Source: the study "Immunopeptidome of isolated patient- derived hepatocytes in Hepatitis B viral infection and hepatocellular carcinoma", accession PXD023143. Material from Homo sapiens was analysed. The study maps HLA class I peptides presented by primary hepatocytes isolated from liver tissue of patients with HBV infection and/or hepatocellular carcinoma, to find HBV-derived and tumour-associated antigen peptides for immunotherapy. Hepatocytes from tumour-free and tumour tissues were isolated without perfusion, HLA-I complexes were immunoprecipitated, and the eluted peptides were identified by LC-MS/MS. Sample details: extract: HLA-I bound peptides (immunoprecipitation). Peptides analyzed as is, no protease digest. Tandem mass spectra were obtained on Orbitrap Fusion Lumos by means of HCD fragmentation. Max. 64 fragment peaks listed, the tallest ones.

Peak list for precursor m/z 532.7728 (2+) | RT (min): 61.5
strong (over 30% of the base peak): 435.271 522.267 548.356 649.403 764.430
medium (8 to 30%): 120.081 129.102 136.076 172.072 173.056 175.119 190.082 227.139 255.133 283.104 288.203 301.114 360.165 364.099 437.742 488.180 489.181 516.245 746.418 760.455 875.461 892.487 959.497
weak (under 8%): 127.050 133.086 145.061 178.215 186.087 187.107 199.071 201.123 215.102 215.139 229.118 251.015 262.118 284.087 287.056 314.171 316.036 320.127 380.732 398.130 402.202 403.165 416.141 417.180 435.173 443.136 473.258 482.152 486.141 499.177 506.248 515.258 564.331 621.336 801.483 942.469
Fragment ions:
175.119 → y1
288.203 → y2
435.271 → y3
548.356 → y4
649.403 → y5
764.430 → y6
892.487 → y7
173.056 → b2
301.114 → b3
416.141 → b4
746.418 → y6-H2O
875.461 → y7-NH3
437.742 → y7-H2O^2+
283.104 → b3-H2O
284.087 → b3-NH3
398.130 → b4-H2O
499.177 → b5-H2O
145.061 → a2
186.087 → internal GQ
215.139 → internal TL
120.081 → imm. F
Peptide call: DGQDTLFLR
Reliability: very high
Other possibilities: none
Mods: none
Monoisotopic mass: 1063.5298 Da
Mass error: +1.1 ppm
Intensity explained: 52%
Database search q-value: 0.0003
Taxon: Homo sapiens